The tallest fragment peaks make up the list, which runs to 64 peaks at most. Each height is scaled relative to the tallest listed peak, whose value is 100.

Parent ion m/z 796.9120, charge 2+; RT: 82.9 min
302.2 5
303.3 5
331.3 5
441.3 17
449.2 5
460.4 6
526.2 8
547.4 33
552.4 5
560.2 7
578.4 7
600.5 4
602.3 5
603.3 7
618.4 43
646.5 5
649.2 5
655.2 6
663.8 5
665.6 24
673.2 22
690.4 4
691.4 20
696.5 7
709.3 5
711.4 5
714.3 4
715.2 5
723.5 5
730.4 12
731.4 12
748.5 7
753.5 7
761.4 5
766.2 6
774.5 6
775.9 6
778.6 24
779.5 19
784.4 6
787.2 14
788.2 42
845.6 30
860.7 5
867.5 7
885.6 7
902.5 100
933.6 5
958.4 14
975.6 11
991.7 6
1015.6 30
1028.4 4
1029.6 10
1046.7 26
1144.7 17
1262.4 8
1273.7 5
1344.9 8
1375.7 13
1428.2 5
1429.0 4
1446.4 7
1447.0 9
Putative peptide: FTAEELGNIASELAK [99%]
Modified residues: none | Chemical formula: C70H113N17O25 | Theoretical neutral mass: 1591.8094 Da | Precursor error: +0.1 ppm | Share of listed intensity explained: 64% | Cleavages seen: 13 of 14 | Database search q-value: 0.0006 | Source protein: IQ motif containing GTPase activating protein 3 (Iqgap3, F8VQ29) | Order taken from the database: N8-I9
Assigned peaks: y3 331.3, y4 460.4, y5 547.4, y6 618.4, y8 845.6, y9 902.5, y10 1015.6, y11 1144.7, y12 1273.7, y13 1344.9, y14++ 723.5, b4 449.2, b5 578.4, b6 691.4, b7 748.5, b9 975.6, b10 1046.7, b13 1375.7, b14 1447.0, y6-H2O 600.5, y9-NH3 885.6, b3-H2O 302.2, b5-H2O 560.2, b7-H2O 730.4, b9-NH3 958.4, b10-NH3 1029.6, y13++ or b6-H2O 673.2, prec-H2O++ 788.2

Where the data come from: Sample from Mus musculus. Sample conditions: strain: TtT/GF; material: cultured cells; silac mix: vehicle (light) and SB431542 TGFβ receptor I inhibitor (heavy); fraction: fraction 3. The proteins had been digested by trypsin. Which instrument? LTQ Orbitrap. Fragment tolerance: 0.5 m/z.